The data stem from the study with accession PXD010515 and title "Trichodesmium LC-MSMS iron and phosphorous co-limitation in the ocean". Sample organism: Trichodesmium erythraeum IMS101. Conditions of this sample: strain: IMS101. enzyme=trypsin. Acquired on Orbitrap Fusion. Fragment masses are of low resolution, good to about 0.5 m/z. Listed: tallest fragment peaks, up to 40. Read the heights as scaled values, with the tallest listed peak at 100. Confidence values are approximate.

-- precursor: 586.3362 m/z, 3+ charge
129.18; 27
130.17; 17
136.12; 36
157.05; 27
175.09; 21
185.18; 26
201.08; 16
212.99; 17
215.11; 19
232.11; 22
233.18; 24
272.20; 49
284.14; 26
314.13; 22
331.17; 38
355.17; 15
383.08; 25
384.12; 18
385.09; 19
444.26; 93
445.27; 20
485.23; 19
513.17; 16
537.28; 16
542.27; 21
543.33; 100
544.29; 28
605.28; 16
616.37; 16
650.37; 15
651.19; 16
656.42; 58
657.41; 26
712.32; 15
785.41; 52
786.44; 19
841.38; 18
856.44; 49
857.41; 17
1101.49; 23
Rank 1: FIKPDATQAELVLVGR
Confidence: 0.99
Molecular formula: C80H133N21O23
Calculated monoisotopic mass: 1755.9883 Da
Precursor error: -0.9 ppm
Intensity explained: 64%
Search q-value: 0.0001
Protein: Na+/solute symporter (Tery_1324, Q116C9)
Organism: Trichodesmium erythraeum
Explained peaks: y1 = 175.09 | y2 = 232.11 | y3 = 331.17 | y4 = 444.26 | y5 = 543.33 | y5++ = 272.20 | y6 = 656.42 | y7 = 785.41 | y8 = 856.44 | y15+++ = 537.28 | b10 = 1101.49 | y1-H2O = 157.05 | y2-NH3 = 215.11 | y3-NH3 = 314.13 | b10-H2O++ = 542.27 | a2 = 233.18 | y4 iso1 = 445.27 | y5 iso1 = 544.29 | y7 iso1 = 786.44 | y8 iso1 = 857.41